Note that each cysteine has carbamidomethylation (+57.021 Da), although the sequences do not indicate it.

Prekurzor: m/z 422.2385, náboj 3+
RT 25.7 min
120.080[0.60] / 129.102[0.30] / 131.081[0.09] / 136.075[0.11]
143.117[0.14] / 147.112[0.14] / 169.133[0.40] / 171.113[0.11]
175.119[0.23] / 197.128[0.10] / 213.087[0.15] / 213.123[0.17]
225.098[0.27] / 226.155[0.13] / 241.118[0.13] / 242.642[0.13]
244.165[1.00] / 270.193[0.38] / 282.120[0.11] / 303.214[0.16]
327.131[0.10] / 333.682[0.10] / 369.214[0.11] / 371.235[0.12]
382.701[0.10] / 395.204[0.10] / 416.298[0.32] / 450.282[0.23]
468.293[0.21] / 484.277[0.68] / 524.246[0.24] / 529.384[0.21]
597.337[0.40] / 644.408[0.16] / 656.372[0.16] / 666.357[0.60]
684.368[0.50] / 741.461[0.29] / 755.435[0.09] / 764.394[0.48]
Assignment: SHGLEPDLLKR (99%)
Mods: none
Molecular formula: C55H93N17O17
Calculated mass: 1263.6935 Da
Explained intensity: 22%
Backbone bonds with an ion: 9 of 10
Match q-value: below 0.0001
Protein: Protein-lysine N-methyltransferase EFM2 (EFM2, P38347)
Observed mass: 1263.694 Da
Order not fixed by the main ion series: S1-H2
Fragment annotation:
120.080[0.60] = unassigned / 129.102[0.30] = unassigned / 131.081[0.09] = unassigned / 136.075[0.11] = unassigned
143.117[0.14] = unassigned / 147.112[0.14] = unassigned / 169.133[0.40] = unassigned / 171.113[0.11] = unassigned
175.119[0.23] = y1+ / 197.128[0.10] = unassigned / 213.087[0.15] = unassigned / 213.123[0.17] = unassigned
225.098[0.27] = b2+ / 226.155[0.13] = unassigned / 241.118[0.13] = unassigned / 242.642[0.13] = unassigned
244.165[1.00] = unassigned / 270.193[0.38] = unassigned / 282.120[0.11] = b3+ / 303.214[0.16] = y2+
327.131[0.10] = unassigned / 333.682[0.10] = unassigned / 369.214[0.11] = unassigned / 371.235[0.12] = y6++
382.701[0.10] = unassigned / 395.204[0.10] = b4+ / 416.298[0.32] = y3+ / 450.282[0.23] = unassigned
468.293[0.21] = unassigned / 484.277[0.68] = unassigned / 524.246[0.24] = b5+ / 529.384[0.21] = y4+
597.337[0.40] = unassigned / 644.408[0.16] = y5+ / 656.372[0.16] = unassigned / 666.357[0.60] = unassigned
684.368[0.50] = unassigned / 741.461[0.29] = y6+ / 755.435[0.09] = unassigned / 764.394[0.48] = unassigned

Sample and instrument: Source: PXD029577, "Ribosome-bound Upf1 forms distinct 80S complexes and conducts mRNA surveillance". The sample under study is from Saccharomyces cerevisiae. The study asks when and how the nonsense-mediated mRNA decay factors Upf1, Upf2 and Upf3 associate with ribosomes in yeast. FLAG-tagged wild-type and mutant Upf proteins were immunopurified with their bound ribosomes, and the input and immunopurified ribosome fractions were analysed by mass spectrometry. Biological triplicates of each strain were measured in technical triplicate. The sample: method: Orbitrap Fusion Lumos, C-terminal FLAG tag dataset. Digestion protease: trypsin.